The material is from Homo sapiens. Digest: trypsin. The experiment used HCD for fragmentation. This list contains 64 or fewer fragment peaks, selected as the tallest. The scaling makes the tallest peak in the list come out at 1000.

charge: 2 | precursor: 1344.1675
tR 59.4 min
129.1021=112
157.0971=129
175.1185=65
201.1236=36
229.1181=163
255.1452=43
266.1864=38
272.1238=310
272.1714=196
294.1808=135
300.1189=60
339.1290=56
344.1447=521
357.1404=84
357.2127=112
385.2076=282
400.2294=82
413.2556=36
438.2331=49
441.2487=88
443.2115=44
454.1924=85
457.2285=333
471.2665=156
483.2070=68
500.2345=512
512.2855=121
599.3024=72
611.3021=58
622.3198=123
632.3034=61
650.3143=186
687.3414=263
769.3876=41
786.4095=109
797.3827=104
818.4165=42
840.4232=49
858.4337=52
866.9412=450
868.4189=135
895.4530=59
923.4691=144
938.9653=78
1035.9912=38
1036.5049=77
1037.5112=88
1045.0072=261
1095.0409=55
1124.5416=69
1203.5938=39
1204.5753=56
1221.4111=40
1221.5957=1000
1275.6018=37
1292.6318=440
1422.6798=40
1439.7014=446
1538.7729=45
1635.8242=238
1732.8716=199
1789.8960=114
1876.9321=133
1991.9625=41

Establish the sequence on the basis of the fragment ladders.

The neutral mass of the precursor (m/z 1344.1675, 2+) is 2686.320 Da.

y ladder, read from the C-terminal end, beginning with water plus a proton (19.018):
y1 175.1185: +156.1007 = R
y2 272.1714: +97.0529 = P
y3 400.2294: +128.0580 = Q
y4 471.2665: +71.0371 = A
y6 687.3414: +216.0749 = a gap that could be D + T, or E + S
y7 786.4095: +99.0681 = V
y8 923.4691: +137.0596 = H
y9 1037.5112: +114.0421 = N
y10 1124.5416: +87.0304 = S
y11 1221.5957: +97.0541 = P
y12 1292.6318: +71.0361 = A
y13 1439.7014: +147.0696 = F
y14 1538.7729: +99.0715 = V
y15 1635.8242: +97.0513 = P
y16 1732.8716: +97.0474 = P
y17 1789.8960: +57.0244 = G
y18 1876.9321: +87.0361 = S
y19 1991.9625: +115.0304 = D
The whole peptide (MH+) lies 695.37 above the last y ion, matching a stretch of undetermined residues

In the b series, reading runs from the N-terminus and begins at a proton (1.007):
b ion 157.0971: +156.0898 = a gap that could be R, or G + V
b ion 272.1238: +115.0267 = D
b ion 385.2076: +113.0838 = L/I
b ion 500.2345: +115.0269 = D
b ion 599.3024: +99.0679 = V

The complement of y 1991.9625 lies 97.07 from b 599.3024: P

Sequence with mass gaps: <gap 156.0898>DLDVPDSGPPVFAPSNHV<gap 216.0749>AQPR. L stands for leucine or isoleucine, which have the same mass.

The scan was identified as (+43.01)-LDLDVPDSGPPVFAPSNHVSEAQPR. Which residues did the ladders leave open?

156.0898: (+43.01)-L, 156.090 by calculation
216.0749: SE, 216.075 by calculation
Its calculated mass is 2686.299 Da, and the precursor gives 2686.320.

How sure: fairly high, 90%
Annotated peaks: 129.1021 = a1 | 157.0971 = b1 | 175.1185 = y1 | 201.1236 = int(DL-CO) | 229.1181 = int(DL) | 255.1452 = y2-NH3 | 272.1238 = b2 | 272.1714 = y2 | 294.1808 = int(PPV) | 300.1189 = int(PDS) | 344.1447 = int(DLD) | 357.1404 = int(PDSG) | 357.2127 = a3 | 385.2076 = b3 | 400.2294 = y3 | 441.2487 = int(PPVF) | 443.2115 = int(DLDV) | 454.1924 = int(PDSGP) | 471.2665 = y4 | 500.2345 = b4 | 512.2855 = int(PPVFA) | 599.3024 = b5 | 687.3414 = y6 | 769.3876 = y7-NH3 | 786.4095 = y7 | 818.4165 = y15(2+) | 858.4337 = y16-NH3(2+) | 866.9412 = y16(2+) | 895.4530 = y17(2+) | 923.4691 = y8 | 938.9653 = y18(2+) | 1035.9912 = b20-NH3(2+) | 1037.5112 = y9 | 1045.0072 = y20(2+) | 1124.5416 = y10 | 1203.5938 = y11-H2O | 1204.5753 = y11-NH3 | 1221.5957 = y11 | 1275.6018 = y12-NH3 | 1292.6318 = y12 | 1422.6798 = y13-NH3 | 1439.7014 = y13 | 1538.7729 = y14 | 1635.8242 = y15 | 1732.8716 = y16 | 1789.8960 = y17 | 1876.9321 = y18 | 1991.9625 = y19